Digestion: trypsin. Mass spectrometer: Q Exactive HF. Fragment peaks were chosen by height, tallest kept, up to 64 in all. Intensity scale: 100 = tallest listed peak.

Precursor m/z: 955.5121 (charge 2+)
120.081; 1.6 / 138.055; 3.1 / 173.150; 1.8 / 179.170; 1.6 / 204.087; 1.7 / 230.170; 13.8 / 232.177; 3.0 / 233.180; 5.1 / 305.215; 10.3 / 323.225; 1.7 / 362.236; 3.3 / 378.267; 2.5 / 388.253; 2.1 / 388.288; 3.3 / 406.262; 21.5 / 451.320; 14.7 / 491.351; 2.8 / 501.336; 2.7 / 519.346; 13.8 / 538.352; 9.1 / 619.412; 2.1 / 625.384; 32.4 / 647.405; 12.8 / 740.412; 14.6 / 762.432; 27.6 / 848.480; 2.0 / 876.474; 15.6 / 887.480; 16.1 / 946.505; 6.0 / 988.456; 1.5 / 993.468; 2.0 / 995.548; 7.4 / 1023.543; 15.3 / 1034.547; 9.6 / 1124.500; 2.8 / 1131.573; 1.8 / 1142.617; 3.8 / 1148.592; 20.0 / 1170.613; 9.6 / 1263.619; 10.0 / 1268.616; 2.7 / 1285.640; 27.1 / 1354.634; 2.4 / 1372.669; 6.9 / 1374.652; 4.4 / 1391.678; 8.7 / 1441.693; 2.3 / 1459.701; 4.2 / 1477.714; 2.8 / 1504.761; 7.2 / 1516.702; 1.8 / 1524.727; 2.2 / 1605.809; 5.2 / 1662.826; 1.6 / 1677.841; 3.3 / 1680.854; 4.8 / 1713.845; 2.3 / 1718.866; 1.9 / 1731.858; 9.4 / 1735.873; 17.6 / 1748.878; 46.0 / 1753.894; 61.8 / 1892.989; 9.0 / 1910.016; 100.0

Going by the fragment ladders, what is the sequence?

Precursor m/z 955.5121 at 2+ works out to 1909.010 Da neutral mass.

Series: y; read from: C-terminus; start: water plus a proton (19.018):
y1 451.320: +432.302 = K(+304.21)
y2 538.352: +87.032 = S
y3 625.384: +87.032 = S
y4 740.412: +115.028 = D
y5 887.480: +147.068 = F
y6 1034.547: +147.067 = F
y7 1148.592: +114.045 = N
y8 1263.619: +115.027 = maybe D
y9 1391.678: +128.059 = Q
y10 1504.761: +113.083 = L/I
Subtract the last y ion from the whole peptide (MH+): 405.26 = T with the terminal +304.21

Reading the b ions from the N-terminus, with a proton (1.007) as the start:
b1 406.262: +405.255 = T with the terminal +304.21
b2 519.346: +113.084 = L/I
b3 647.405: +128.059 = Q
b4 762.432: +115.027 = maybe D
b5 876.474: +114.042 = N
b6 1023.543: +147.069 = F
b7 1170.613: +147.070 = F
b8 1285.640: +115.027 = D
b9 1372.669: +87.029 = S
b10 1459.701: +87.032 = S
The whole peptide (MH+ - H2O) lies 432.31 above the last b ion, matching K(+304.21)

Result: (+304.21)-TLQ(115.027 Da)NFFDSSK(+304.21), incomplete where a mass is shown. Read L as L or I.

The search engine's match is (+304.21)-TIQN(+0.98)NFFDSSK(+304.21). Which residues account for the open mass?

115.027 = N(+0.98) (calculated 115.027)
Total: 1909.008 Da calculated, 1909.010 Da from the precursor.

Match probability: 0.99
Fragment ions:
1910.016,prec
625.384,y3
762.432,b4
1285.640,b8
406.262,b1
1148.592,y7
887.480,y5
876.474,b5
1023.543,b6
451.320,y1
740.412,y4
519.346,b2
647.405,b3
305.215,cleaved tag
1263.619,y8
1034.547,y6
1170.613,b7
538.352,y2
1391.678,y9
995.548,a6
1504.761,y10
1372.669,b9
946.505,prec-18^2+
1374.652,y9-17
1459.701,b10
1142.617,a7
491.351,a2
1268.616,b8-17
501.336,b2-18
378.267,a1
1441.693,b10-18
619.412,a3
848.480,a5
1131.573,y7-17
120.081,imm(F)